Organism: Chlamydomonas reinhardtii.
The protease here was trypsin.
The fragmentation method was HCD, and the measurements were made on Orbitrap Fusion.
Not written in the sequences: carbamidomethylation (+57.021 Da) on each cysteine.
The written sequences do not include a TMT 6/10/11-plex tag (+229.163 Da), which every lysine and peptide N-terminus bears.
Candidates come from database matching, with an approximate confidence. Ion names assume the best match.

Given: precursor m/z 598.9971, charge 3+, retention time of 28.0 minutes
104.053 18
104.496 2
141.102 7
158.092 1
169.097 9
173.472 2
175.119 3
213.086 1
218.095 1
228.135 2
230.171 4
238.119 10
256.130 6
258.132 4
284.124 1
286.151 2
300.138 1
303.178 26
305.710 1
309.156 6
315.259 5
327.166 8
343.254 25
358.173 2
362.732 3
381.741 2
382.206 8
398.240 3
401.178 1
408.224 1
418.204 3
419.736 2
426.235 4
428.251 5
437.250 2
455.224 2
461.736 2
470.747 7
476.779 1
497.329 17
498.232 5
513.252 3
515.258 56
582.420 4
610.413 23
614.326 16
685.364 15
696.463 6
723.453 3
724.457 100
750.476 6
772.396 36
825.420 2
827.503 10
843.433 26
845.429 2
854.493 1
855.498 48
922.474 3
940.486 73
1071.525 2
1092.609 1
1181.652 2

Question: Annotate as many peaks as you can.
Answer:
104.053,Imm-M
141.102,internal PA-CO
158.092,y1-NH3
169.097,internal PA
175.119,y1
213.086,internal PD
228.135,internal LN
230.171,whole tag
238.119,internal PAS-H2O
256.130,internal PAS
258.132,y5(2+)
284.124,internal PDA
286.151,y3-NH3
300.138,internal MPA
303.178,y3
315.259,a1
327.166,internal PASA
343.254,b1
382.206,internal PGLN
401.178,y4-NH3
418.204,y4
426.235,internal PASAV
461.736,y10-H2O(2+)
470.747,y10(2+)
497.329,b3
498.232,y5-NH3
513.252,internal PGLNM
515.258,y5
582.420,a4
610.413,b4
614.326,y6
685.364,y7
696.463,a5
724.457,b5
772.396,y8
825.420,y9-H2O
827.503,a6
843.433,y9
855.498,b6
922.474,y10-H2O
940.486,y10
1071.525,y11
1092.609,b9-H2O
1181.652,b10

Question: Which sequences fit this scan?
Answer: IPGLNMPASAVPDAGR
Certainty: 0.99

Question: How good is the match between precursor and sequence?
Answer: Expected m/z 598.9960; deviation +1.9 ppm.

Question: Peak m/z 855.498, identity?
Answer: Ion b6 is the peak at m/z 855.498: the first 6 residues (IPGLNM), charge 1+.

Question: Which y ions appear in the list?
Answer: y1, y3, y4, y5, y6, y7, y8, y9, y10 and y11.

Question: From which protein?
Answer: Pherophorin domain-containing protein (CHLRE_17g710300v5, A0A2K3CPL3), residues 695 to 710.